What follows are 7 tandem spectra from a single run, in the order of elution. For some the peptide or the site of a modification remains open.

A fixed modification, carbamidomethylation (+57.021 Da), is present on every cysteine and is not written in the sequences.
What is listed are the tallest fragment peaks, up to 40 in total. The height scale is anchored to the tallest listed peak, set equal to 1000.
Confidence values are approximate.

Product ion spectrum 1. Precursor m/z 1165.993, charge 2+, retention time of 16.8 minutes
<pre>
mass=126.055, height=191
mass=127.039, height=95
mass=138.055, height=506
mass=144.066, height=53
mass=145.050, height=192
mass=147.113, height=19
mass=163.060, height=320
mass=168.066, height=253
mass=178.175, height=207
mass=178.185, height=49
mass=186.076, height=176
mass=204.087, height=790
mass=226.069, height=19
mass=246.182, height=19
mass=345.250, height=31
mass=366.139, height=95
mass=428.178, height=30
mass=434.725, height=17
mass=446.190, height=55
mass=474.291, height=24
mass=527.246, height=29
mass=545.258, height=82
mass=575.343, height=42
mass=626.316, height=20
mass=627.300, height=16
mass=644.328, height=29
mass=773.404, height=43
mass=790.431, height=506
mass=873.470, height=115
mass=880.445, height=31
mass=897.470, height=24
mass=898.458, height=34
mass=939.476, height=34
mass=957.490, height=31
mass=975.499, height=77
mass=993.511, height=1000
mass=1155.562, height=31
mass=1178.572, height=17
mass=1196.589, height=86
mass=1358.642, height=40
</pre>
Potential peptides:
- NTTEVVK carrying about 1541 Da of N-glycan of unsettled composition (very likely)
Ions assigned:
m/z 993.51: Y1
m/z 204.09: HexNAc
m/z 138.06: HexNAc fragment
m/z 790.43: Y0
m/z 168.07: HexNAc-2H2O
m/z 186.08: HexNAc-H2O
m/z 366.14: HexHexNAc
m/z 1196.59: Y2
m/z 545.26: b5
m/z 446.19: b4
m/z 144.07: HexNAc fragment
m/z 575.34: y5
m/z 1358.64: Y3
m/z 345.25: y3
m/z 428.18: b4-H2O
m/z 527.25: b5-H2O
m/z 644.33: b6
m/z 474.29: y4
m/z 626.32: b6-H2O
m/z 147.11: y1
m/z 246.18: y2
m/z 627.30: b6-NH3

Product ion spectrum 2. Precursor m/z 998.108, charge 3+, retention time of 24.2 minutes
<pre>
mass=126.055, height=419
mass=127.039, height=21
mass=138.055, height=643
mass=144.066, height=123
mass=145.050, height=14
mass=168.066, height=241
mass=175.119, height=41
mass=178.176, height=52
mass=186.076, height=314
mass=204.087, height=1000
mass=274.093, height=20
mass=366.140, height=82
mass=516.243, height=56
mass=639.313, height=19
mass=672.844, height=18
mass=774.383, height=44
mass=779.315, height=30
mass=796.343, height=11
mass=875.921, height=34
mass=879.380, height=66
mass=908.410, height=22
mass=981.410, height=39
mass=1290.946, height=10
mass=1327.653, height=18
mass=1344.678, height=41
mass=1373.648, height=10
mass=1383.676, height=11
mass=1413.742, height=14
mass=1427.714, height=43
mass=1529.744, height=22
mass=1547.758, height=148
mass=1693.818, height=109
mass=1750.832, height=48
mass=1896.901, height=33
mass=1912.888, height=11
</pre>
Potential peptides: not identified

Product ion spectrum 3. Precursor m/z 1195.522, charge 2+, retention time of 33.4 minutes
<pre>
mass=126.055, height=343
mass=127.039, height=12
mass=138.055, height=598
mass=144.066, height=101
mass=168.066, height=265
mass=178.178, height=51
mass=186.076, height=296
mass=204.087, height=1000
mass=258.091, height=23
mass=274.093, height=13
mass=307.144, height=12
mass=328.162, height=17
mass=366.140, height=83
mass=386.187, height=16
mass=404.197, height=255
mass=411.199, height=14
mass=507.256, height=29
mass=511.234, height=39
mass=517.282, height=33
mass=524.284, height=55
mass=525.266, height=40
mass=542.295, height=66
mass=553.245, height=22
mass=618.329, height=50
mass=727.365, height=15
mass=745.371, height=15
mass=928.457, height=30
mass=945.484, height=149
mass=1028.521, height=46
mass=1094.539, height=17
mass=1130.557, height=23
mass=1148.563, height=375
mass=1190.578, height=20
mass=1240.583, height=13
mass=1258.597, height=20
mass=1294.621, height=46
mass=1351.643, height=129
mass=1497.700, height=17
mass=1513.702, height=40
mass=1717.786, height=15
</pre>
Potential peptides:
- GGNVTLPCK with an N-glycan of about 1445 Da, composition not settled (very likely)
Ions assigned:
m/z 204.09: HexNAc
m/z 138.06: HexNAc fragment
m/z 1148.56: Y1
m/z 186.08: HexNAc-H2O
m/z 168.07: HexNAc-2H2O
m/z 404.20: y3
m/z 945.48: Y0
m/z 1351.64: Y2
m/z 144.07: HexNAc fragment
m/z 366.14: HexHexNAc
m/z 542.30: b6
m/z 524.28: b6-H2O
m/z 618.33: y5
m/z 1294.62: Y1+Fuc
m/z 1513.70: Y3
m/z 525.27: b6-NH3
m/z 517.28: y4
m/z 258.09: int. PC
m/z 1497.70: Y2+Fuc
m/z 328.16: b4
m/z 386.19: y3-H2O
m/z 411.20: b5-H2O
m/z 307.14: y2

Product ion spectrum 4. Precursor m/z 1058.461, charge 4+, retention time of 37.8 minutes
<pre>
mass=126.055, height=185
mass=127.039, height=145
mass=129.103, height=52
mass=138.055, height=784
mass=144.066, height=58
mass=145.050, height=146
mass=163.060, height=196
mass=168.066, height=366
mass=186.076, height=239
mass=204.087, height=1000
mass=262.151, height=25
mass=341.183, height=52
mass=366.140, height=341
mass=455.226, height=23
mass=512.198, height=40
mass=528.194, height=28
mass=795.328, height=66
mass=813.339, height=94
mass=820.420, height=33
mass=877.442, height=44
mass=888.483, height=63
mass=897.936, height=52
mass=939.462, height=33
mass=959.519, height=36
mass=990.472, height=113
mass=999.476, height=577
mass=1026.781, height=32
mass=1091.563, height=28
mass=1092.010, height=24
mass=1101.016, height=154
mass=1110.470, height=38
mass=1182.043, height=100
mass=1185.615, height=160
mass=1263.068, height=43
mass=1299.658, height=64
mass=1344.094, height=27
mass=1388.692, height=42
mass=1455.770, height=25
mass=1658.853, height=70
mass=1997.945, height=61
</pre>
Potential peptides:
- EDNPDKNPEAPLNVSR carrying about 2434 Da of N-glycan of unsettled composition, taking the precursor as the M+2 isotope peak (very likely)
Ions assigned:
m/z 204.09: HexNAc
m/z 138.06: HexNAc fragment
m/z 999.48: Y1++
m/z 168.07: HexNAc-2H2O
m/z 366.14: HexHexNAc
m/z 186.08: HexNAc-H2O
m/z 1101.02: Y2++
m/z 1182.04: Y3++
m/z 813.34: b7
m/z 795.33: b7-H2O
m/z 1997.95: Y1
m/z 144.07: HexNAc fragment
m/z 897.94: Y0++
m/z 341.18: int. PDK
m/z 1263.07: Y4++
m/z 512.20: HexHexNAcFuc
m/z 1110.47: b10
m/z 528.19: Hex2HexNAc
m/z 1344.09: Y5++
m/z 262.15: y2
m/z 455.23: int. NPDK

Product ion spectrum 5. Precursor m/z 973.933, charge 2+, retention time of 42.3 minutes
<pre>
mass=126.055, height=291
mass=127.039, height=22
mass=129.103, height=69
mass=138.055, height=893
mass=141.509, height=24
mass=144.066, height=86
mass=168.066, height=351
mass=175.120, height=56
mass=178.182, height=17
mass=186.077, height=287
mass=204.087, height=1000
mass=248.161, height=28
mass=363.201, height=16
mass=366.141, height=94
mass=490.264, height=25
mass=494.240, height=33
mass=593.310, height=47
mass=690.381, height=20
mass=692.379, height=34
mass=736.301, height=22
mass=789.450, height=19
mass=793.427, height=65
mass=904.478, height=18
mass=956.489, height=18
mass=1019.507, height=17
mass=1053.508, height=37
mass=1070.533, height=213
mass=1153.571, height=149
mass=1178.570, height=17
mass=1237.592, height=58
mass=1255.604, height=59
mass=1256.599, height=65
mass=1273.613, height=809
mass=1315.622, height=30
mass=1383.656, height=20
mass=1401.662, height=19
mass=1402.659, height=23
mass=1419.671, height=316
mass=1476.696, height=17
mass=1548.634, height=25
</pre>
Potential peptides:
- N(+876.32)YTVVMSTR (very likely)
Chemical formula: C79H131N15O39S
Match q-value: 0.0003
From protein: Mammalian ependymin-related protein 1 (Epdr1, Q99M71)
Ions assigned:
m/z 204.09: HexNAc
m/z 138.06: HexNAc fragment
m/z 1273.61: Y1
m/z 168.07: HexNAc-2H2O
m/z 1419.67: Y1+Fuc
m/z 186.08: HexNAc-H2O
m/z 1070.53: Y0
m/z 366.14: HexHexNAc
m/z 144.07: HexNAc fragment
m/z 793.43: y7
m/z 175.12: y1
m/z 593.31: y5
m/z 692.38: y6
m/z 494.24: y4
m/z 956.49: y8
m/z 1476.70: Y2
m/z 363.20: y3

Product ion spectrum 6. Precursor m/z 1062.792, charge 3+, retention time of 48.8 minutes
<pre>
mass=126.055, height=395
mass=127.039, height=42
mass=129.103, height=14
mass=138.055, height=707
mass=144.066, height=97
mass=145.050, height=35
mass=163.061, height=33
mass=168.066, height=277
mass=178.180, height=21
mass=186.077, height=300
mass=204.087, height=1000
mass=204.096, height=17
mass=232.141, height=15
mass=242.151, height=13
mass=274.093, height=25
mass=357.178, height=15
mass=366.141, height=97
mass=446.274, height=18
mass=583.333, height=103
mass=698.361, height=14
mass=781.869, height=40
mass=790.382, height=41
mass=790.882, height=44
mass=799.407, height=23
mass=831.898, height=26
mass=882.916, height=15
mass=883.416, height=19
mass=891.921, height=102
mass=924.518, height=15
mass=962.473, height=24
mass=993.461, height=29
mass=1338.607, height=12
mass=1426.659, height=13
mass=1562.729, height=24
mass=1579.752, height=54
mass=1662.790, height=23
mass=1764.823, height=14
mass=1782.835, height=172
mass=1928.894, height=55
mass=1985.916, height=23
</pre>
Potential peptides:
- IQDFNYTDHTLGR carrying about 1607 Da of N-glycan of unsettled composition (very likely)
Ions assigned:
m/z 204.09: HexNAc
m/z 138.06: HexNAc fragment
m/z 186.08: HexNAc-H2O
m/z 168.07: HexNAc-2H2O
m/z 1782.84: Y1
m/z 583.33: y5
m/z 891.92: Y1++
m/z 366.14: HexHexNAc
m/z 144.07: HexNAc fragment
m/z 1928.89: Y1+Fuc
m/z 1579.75: Y0
m/z 790.88: Y0++ M+1
m/z 790.38: Y0++
m/z 993.46: Y2++
m/z 962.47: y8
m/z 799.41: y7
m/z 1985.92: Y2
m/z 446.27: y4
m/z 232.14: y2
m/z 357.18: b3
m/z 698.36: y6
m/z 242.15: b2
m/z 1338.61: y11

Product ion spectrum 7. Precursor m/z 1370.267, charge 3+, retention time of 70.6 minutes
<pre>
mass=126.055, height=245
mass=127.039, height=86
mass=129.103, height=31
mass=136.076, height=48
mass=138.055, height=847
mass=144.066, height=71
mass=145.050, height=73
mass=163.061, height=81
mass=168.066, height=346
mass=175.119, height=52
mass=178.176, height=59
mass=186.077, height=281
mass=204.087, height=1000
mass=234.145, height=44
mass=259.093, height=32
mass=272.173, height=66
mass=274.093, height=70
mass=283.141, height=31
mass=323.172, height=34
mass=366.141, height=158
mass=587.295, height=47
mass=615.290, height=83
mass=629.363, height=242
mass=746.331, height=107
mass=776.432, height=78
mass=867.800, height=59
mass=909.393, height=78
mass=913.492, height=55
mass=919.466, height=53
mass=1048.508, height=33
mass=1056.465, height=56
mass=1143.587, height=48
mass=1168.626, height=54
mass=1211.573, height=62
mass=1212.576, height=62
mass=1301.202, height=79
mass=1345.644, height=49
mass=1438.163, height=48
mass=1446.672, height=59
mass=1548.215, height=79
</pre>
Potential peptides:
- YSVQHMYFTYNLSDTEHFPNAISK carrying about 1216 Da of N-glycan of unsettled composition (very likely)
Ions assigned:
m/z 204.09: HexNAc
m/z 138.06: HexNAc fragment
m/z 168.07: HexNAc-2H2O
m/z 186.08: HexNAc-H2O
m/z 629.36: y6
m/z 366.14: HexHexNAc
m/z 746.33: b6
m/z 615.29: b5
m/z 1548.22: Y1++
m/z 909.39: b7
m/z 776.43: y7
m/z 144.07: HexNAc fragment
m/z 1446.67: Y0++
m/z 1056.47: b8
m/z 913.49: y8
m/z 1345.64: y12
m/z 136.08: Y immonium
m/z 1143.59: y10
m/z 587.30: a5
m/z 234.15: y2
m/z 129.10: y1-H2O
m/z 283.14: int. PNA

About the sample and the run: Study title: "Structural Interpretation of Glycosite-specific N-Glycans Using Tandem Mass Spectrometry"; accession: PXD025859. Sample conditions: organism: Mus musculus; material: brain; treatment: untreated; extract: MAX glycopeptide enrichment. Protein digestion was performed with trypsin. The spectra come from Orbitrap Fusion Lumos, and fragmentation was by HCD.